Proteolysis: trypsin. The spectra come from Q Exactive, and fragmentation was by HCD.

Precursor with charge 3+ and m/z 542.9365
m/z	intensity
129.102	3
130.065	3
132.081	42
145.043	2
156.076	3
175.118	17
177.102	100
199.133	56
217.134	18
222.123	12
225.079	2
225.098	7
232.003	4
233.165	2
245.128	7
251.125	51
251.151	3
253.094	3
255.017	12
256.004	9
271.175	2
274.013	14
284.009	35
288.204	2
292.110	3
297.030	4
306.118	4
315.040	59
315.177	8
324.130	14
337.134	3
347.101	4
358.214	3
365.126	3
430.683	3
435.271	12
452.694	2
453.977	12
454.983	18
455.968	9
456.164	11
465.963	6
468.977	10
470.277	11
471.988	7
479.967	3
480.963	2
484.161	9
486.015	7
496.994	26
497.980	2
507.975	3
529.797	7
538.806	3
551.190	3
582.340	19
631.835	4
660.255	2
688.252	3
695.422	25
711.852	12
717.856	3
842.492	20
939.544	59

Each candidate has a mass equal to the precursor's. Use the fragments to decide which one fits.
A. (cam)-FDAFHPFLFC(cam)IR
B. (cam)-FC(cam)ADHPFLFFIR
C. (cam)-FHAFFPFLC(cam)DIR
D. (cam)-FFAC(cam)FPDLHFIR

(B)
Matched b and y ions stand at 3 for A, 14 for B, 3 for C and 4 for D.

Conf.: 0.90
Peak annotations:
175.12 → y1
177.10 → a1
271.18 → y2-NH3
288.20 → y2
324.13 → int ADH
337.13 → a2
347.10 → int C(cam)AD
358.21 → int PFL
365.13 → b2
435.27 → y3
470.28 → y7(2+)
484.16 → int C(cam)ADH
538.81 → y8(2+)
551.19 → b4
582.34 → y4
631.84 → y10(2+)
660.26 → a5
688.25 → b5
695.42 → y5
711.85 → y11(2+)
842.49 → y6
939.54 → y7